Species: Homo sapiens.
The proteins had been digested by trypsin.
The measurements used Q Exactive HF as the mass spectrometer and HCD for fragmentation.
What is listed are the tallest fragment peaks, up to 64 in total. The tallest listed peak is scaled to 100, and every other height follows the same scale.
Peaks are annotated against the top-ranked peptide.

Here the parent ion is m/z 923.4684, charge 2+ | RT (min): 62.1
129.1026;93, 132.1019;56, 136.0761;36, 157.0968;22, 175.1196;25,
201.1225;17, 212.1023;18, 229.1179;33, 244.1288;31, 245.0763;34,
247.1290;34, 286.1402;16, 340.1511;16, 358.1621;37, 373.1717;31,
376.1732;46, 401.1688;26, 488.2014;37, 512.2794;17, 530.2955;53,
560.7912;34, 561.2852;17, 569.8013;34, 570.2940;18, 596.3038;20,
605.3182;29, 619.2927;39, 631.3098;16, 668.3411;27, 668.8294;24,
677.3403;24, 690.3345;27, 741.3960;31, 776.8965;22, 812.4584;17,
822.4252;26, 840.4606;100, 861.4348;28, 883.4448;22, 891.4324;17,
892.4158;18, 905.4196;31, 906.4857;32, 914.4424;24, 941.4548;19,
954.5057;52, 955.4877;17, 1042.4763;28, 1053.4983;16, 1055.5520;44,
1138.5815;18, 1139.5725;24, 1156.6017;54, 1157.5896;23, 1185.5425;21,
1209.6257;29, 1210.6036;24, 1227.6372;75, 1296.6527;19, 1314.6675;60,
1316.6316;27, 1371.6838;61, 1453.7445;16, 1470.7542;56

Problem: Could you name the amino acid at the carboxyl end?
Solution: Leucine or isoleucine (L/I)

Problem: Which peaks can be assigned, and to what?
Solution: 132.10 is y1 +L, 247.13 is y2 +D, 376.17 is y3 +E, 619.29 is y6 +SGV, 690.33 is y7 +A, 892.42 is y9 +TT, 1316.63 is y13, 530.30 is b5, 741.40 is b7 +PN, 840.46 is b8 +V, 954.51 is b9 +N, 1055.55 is b10 +T, 1156.60 is b11 +T, 1227.64 is b12 +A, 1314.67 is b13 +S, 1371.68 is b14 +G, 1470.75 is b15 +V, 229.12 is y2-H2O, 358.16 is y3-H2O, 512.28 is b5-H2O, 1138.58 is b11-H2O, 1139.57 is b11-NH3, 569.80 is b11-H2O++, 570.29 is b11-NH3++, 1209.63 is b12-H2O, 1210.60 is b12-NH3, 605.32 is b12-H2O++, 1296.65 is b13-H2O, 677.34 is b14-H2O++, 1453.74 is b15-NH3, 129.10 is int. GV-CO, 157.10 is int. GV, 212.10 is int. PN, 244.13 is int. SGV, 245.08 is int. ED, 286.14 is int. GVE, 373.17 is int. SGVE, 401.17 is int. GVED

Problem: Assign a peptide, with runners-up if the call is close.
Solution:
1. KINSSPNVNTTASGVEDL	99%

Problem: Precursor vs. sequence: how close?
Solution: The calculated m/z comes out at 923.4631, for an error of +5.8 ppm.

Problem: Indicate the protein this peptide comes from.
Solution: General transcription factor II-I (GTF2I, P78347), residues 827 to 844.

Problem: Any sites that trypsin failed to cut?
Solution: Missed after K1; count 1.

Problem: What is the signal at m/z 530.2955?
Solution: You are looking at b5 at m/z 530.2955, which corresponds to the first 5 residues (KINSS), charge 1+.